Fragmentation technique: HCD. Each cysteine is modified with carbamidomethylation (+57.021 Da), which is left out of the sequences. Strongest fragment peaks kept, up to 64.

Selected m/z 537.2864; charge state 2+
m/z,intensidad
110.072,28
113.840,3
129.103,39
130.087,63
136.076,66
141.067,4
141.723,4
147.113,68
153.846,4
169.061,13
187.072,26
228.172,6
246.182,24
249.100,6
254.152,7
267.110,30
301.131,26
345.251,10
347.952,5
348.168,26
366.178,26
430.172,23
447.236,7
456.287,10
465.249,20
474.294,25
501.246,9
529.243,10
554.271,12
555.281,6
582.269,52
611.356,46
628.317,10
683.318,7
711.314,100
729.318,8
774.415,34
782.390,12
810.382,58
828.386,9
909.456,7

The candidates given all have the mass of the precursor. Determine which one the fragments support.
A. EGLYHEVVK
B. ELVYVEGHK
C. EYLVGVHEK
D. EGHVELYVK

Best fit: A
Matches (b and y ions) = 9 for A, 1 for B, 1 for C and 4 for D.

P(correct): 0.99
Explained peaks: b_6-H2O = 711.314; y_1 = 147.113; Imm-Y = 136.076; y_1-NH3 = 130.087; b_7-H2O = 810.382; b_5-H2O = 582.269; y_5 = 611.356; y_1-H2O = 129.103; y_6 = 774.415; internal HE = 267.110; Imm-H = 110.072; internal YH = 301.131; internal HEV-H2O = 348.168; internal HEV = 366.178; b_2 = 187.072; y_4 = 474.294; y_2 = 246.182; internal YHE = 430.172; internal HEVV = 465.249; b_2-H2O = 169.061; y_4-H2O = 456.287; internal YHEV = 529.243; y_3 = 345.251; b_7 = 828.386; b_6 = 729.318; b_8-H2O = 909.456; internal HE-H2O = 249.100; y_2-H2O = 228.172